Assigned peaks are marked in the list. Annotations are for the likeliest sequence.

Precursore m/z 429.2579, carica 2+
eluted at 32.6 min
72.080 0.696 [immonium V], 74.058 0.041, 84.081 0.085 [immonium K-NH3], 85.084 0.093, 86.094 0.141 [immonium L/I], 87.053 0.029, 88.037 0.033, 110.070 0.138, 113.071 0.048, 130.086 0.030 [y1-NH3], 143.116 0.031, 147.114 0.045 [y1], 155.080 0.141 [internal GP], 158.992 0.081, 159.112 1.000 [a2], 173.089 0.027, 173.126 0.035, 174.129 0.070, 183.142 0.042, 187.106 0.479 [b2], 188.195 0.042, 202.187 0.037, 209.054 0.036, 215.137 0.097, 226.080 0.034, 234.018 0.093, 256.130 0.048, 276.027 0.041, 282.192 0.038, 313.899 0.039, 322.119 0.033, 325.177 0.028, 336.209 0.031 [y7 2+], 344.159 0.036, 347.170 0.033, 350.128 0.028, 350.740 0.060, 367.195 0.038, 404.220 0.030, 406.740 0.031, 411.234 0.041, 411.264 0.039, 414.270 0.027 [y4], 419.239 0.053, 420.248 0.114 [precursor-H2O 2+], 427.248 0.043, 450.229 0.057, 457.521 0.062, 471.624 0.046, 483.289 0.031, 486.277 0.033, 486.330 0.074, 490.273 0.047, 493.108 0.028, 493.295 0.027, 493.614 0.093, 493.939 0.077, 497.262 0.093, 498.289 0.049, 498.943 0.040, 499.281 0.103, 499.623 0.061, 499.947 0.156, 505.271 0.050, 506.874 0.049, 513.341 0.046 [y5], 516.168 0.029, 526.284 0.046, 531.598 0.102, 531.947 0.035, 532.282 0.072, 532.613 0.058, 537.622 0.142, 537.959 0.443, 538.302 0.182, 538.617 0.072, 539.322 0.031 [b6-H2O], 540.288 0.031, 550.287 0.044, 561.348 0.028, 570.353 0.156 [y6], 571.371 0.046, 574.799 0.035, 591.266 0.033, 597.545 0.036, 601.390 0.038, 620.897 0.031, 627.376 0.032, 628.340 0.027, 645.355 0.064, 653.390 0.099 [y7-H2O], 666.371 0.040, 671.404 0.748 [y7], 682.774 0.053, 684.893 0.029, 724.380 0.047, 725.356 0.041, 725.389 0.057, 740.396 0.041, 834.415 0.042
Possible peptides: {"SVTGVLGPK": "95%"}
Formula: C38H68N10O12; Calculated mass: 856.5018 Da; Error: -0.7 ppm; Cleavages seen: 5 of 8; Precursor neutral mass: 856.501 Da; Residues whose order the peaks leave open: S1-V2, L6-P8

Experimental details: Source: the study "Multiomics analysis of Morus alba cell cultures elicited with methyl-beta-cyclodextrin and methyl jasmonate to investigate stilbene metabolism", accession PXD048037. Taxonomy: Morus alba. Conditions of this sample: material: suspension culture cells; extract: total protein, phenol extraction, tryptic digest. Digestion: trypsin. Spectra were acquired by CID fragmentation; the instrument was 6550 iFunnel Q-TOF LC/MS.